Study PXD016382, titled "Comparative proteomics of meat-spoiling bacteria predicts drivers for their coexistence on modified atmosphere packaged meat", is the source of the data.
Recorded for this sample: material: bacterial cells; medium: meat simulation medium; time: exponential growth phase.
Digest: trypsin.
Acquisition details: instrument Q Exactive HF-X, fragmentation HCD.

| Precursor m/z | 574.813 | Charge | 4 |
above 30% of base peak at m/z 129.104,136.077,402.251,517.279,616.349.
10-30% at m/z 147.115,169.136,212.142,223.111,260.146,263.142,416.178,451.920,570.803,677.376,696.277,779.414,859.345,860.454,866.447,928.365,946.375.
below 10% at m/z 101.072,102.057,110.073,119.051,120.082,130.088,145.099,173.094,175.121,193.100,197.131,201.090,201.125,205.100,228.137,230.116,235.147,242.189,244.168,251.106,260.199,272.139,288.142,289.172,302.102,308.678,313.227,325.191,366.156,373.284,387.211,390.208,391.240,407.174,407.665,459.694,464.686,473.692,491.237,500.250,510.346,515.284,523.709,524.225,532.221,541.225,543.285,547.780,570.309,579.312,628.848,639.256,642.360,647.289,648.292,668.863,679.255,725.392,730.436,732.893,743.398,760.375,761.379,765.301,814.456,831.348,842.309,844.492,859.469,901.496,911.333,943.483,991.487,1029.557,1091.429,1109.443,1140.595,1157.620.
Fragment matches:
147.115  y1 +K
260.199  y2 +I
373.284  y3 +I
510.346  y4 +H
730.436  y6 +GY
1029.557  y9 +GQN
515.284  y9²⁺
1157.620  y10 +Q
579.312  y10²⁺
628.848  y11²⁺ +V
677.376  y12²⁺ +P
451.920  y12³⁺
242.189  b2 +LK
543.285  b5 +DGE
642.360  b6 +V
743.398  b7 +T
943.483  b9 +AE
570.309  b11²⁺ +PV
129.104  y1-H2O
130.088  y1-NH3
1140.595  y10-NH3
570.803  y10-NH3²⁺
668.863  y12-NH3²⁺
732.893  y13-H2O²⁺
263.142  b5-H2O²⁺
725.392  b7-H2O
302.102  internal-DGE
325.191  internal-PVQ
101.072  imm(Q)
102.057  imm(E)
110.073  imm(H)
136.077  imm(Y)
Peptide: LKDGEVTAEPVQGQNGYHIIK
Chance of being right: 99%
Other contenders: -
Theoretical neutral mass: 2295.1859 Da | Intensity explained: 34% | Bond coverage: 13 of 20 | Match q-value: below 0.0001 | Organism: Carnobacterium divergens | Measured neutral mass: 2295.223 Da | Stretches of unproven order: L1-K2, D3-E5, A8-E9, G13-N15, G16-Y17
Looks chimeric with: NNHGTDGYSYVDLNR (3+), giving y1 175.121, b3 366.156, y3 402.251, y4 517.279, b5 524.225, y5 616.349, b6 639.256, b7 696.277, y6 779.414, b8 859.345, y7 866.447, b9 946.375, b10 1109.443